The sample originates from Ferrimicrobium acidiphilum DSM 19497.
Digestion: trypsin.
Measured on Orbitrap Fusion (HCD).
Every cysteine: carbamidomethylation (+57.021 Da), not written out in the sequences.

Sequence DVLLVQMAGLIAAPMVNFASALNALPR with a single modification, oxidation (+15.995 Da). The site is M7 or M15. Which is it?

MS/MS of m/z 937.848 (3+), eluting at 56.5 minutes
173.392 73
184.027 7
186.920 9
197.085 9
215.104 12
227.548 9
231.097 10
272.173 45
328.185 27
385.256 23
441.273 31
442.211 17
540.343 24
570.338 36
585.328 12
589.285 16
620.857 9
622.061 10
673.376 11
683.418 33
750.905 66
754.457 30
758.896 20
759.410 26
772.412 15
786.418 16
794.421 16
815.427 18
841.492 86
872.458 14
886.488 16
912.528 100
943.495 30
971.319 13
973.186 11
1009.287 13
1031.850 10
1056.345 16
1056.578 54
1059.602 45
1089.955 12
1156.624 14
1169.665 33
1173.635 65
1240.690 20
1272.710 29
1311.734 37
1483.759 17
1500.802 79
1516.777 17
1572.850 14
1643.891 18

y14^2 at 750.905, b10 at 1056.578 and y14 at 1500.802 will fit M7 but will not fit M15. It sits on M7: DVLLVQM[Oxidation]AGLIAAPMVNFASALNALPR.

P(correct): 99%
Fragment assignments: 272.173 = y2, 385.256 = y3, 570.338 = y5, 683.418 = y6, 754.457 = y7, 841.492 = y8, 912.528 = y9, 1059.602 = y10, 1173.635 = y11, 1272.710 = y12, 1500.802 = y14, 750.905 = y14^2, 786.418 = y15^2, 215.104 = b2, 328.185 = b3, 441.273 = b4, 540.343 = b5, 815.427 = b7, 886.488 = b8, 943.495 = b9, 1056.578 = b10, 1169.665 = b11, 1240.690 = b12, 1311.734 = b13, 1156.624 = y11-NH3, 1483.759 = y14-NH3, 442.211 = internal PMVN, 589.285 = internal PMVNF